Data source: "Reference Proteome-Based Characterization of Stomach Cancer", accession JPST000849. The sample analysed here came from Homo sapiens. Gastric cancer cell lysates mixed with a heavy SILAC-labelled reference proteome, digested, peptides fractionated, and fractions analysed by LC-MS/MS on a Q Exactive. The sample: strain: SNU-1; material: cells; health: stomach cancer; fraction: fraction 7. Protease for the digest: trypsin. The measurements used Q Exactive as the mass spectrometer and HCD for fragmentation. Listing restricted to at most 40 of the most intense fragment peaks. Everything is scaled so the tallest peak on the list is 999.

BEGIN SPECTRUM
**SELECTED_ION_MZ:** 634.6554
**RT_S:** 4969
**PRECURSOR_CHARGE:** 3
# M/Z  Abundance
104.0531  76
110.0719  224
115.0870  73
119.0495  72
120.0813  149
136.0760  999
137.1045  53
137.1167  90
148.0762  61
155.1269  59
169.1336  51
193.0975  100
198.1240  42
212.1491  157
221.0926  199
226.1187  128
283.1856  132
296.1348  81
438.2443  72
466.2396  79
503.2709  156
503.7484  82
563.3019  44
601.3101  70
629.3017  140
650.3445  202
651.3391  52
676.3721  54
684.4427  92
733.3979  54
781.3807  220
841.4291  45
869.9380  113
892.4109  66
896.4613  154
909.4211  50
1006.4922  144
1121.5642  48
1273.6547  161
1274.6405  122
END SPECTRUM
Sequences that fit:
  YGLSAHPVAPQMFGYAGK[+8.0142], 0.99
Chemical formula: C82[13C]6H128N20[15N]2O23S
Calculated mass: 1900.9385 Da
Precursor error: +3.1 ppm
Backbone bonds with an ion: 11 of 17
From protein: Sterol carrier protein 2 (SCP2, P22307)
Position in protein: 151-168
Species: Homo sapiens
Precursor neutral mass: 1900.944 Da
Order not fixed by the main ion series: L3-H6, P7-A9, G14-Y15
Fragment assignments:
  155.1269 y1 +K[+8.0142]
  212.1491 y2 +G
  283.1856 y3 +A
  503.2709 y5 +GY
  650.3445 y6 +F
  781.3807 y7 +M
  909.4211 y8 +Q
  1006.4922 y9 +P
  503.7484 y9^2
  1273.6547 y12 +PVA
  841.4291 y16^2
  869.9380 y17^2 +G
  221.0926 b2 +YG
  629.3017 b6
  896.4613 b9 +PVA
  1121.5642 b11 +PQ
  137.1167 y1-H2O
  892.4109 y8-NH3
  193.0975 a2
  601.3101 a6
  198.1240 internal-PQ-CO
  226.1187 internal-PQ
  296.1348 internal-SAH
  104.0531 imm. M
  110.0719 imm. H
  120.0813 imm. F
  136.0760 imm. Y